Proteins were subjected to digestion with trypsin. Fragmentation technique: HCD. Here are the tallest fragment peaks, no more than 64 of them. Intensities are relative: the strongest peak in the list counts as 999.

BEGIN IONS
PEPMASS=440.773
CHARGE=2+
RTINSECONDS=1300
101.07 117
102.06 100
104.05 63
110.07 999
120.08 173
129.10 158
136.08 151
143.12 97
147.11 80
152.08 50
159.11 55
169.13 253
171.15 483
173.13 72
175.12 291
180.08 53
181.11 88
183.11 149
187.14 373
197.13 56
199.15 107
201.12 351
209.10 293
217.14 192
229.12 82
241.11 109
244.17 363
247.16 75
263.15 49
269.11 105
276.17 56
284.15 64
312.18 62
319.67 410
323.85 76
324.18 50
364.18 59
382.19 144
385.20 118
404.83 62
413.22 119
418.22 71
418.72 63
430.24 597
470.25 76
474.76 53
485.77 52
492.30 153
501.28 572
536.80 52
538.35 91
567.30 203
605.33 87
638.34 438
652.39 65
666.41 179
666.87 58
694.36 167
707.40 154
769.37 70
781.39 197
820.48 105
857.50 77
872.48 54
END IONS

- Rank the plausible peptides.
  TLQLIHR
Probability correct: 95%

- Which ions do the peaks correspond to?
  101.07 Q immonium, 110.07 H immonium, 175.12 y1, 187.14 a2, 197.13 b2-H2O, 312.18 y2, 538.35 y4, 666.41 y5

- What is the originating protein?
  Bis(5'-adenosyl)-triphosphatase (HNT2, P49775), residues 63 to 69.

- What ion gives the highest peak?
  m/z 110.07 is H immonium: the immonium ion of histidine.

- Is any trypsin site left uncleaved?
  It has none.

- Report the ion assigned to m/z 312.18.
  Assignment for m/z 312.18: y2, i.e. the last 2 residues (HR), charge 1+.